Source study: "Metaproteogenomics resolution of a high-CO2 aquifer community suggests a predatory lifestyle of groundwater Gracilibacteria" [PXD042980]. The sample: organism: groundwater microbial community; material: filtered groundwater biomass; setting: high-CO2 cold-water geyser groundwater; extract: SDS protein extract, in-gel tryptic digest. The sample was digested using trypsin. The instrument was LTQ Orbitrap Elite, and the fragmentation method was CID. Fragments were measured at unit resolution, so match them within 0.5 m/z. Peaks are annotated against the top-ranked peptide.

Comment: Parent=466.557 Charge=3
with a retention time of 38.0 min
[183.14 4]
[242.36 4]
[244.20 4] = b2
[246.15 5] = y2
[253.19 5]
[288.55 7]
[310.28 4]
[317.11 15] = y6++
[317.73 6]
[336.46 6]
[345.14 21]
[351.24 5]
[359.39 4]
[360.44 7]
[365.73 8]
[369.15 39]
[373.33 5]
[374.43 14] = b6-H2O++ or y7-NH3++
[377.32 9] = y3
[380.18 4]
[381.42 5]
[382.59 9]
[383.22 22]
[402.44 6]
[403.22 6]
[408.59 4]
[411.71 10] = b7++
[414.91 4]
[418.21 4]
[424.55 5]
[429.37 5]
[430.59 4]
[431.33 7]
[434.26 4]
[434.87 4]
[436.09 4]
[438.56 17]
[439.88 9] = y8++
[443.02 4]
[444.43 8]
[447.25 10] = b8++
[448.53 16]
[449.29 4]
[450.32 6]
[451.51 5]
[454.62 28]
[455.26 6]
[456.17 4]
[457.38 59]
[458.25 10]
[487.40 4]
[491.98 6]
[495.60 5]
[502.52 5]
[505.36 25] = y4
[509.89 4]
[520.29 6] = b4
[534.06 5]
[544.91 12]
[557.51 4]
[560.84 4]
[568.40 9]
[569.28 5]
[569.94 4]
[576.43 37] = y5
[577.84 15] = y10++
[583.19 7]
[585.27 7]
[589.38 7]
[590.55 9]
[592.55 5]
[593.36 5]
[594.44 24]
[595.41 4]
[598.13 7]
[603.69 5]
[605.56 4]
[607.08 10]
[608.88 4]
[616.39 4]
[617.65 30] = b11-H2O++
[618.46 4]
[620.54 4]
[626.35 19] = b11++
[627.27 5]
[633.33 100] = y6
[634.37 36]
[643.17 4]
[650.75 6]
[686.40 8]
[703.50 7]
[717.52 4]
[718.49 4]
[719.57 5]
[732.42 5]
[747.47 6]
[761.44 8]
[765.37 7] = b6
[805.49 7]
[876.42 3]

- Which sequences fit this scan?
  DKFENMGAQMVK
Posterior probability: 99%